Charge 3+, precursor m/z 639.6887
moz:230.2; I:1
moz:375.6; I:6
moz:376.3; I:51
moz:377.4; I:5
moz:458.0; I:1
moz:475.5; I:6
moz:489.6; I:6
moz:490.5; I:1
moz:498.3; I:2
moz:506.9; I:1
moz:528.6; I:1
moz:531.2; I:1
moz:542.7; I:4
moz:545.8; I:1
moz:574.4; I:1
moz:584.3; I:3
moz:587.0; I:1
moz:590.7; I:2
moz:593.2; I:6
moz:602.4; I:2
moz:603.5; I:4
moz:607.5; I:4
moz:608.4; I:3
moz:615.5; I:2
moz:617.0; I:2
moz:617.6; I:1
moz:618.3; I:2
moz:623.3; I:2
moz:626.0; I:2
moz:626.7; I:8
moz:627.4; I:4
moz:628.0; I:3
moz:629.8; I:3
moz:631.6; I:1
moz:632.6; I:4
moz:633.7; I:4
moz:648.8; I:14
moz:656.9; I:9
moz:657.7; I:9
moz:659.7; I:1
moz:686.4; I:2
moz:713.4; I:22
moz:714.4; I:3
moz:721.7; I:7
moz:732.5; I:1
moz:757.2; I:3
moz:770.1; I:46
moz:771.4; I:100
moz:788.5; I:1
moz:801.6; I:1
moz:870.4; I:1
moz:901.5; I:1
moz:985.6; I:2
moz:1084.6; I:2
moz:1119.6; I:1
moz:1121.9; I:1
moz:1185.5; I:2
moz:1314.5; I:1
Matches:
  [+229.1629]-GTEPIEEVTEQVK[+229.1629] - 99%
Mods: a TMT 6/10/11-plex tag on the N-terminus and a TMT 6/10/11-plex tag on K13 | Monoisotopic mass: 1916.0508 Da | Intensity explained: 50% | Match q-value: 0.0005 | Protein match: peptidylprolyl isomerase (FKBP3, A0A671YNT9) | Protein positions: 75-87 | Taxon: Sparus aurata
Annotated peaks: 376.3 = y1, 377.4 = y1 iso1, 475.5 = y2, 489.6 = a3, 584.3 = b9-H2O 2+, 603.5 = y3, 648.8 = b10-H2O 2+, 771.4 = b12 2+, 1084.6 = b8

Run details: Taxonomy: Sparus aurata. FACS-isolated cells or sperm lysed in SDS; FASP tryptic digestion; TMT 6-plex (whole cell) or 10-plex (nuclear) labelling; SCX or high-pH RP fractionation; nanoLC-MS/MS on LTQ-Orbitrap XL (CID/HCD) or Orbitrap Fusion Lumos (SPS-MS3). The sample was digested using trypsin. Fragmentation technique: CID. The fragment scans are low resolution (about ±0.5 m/z).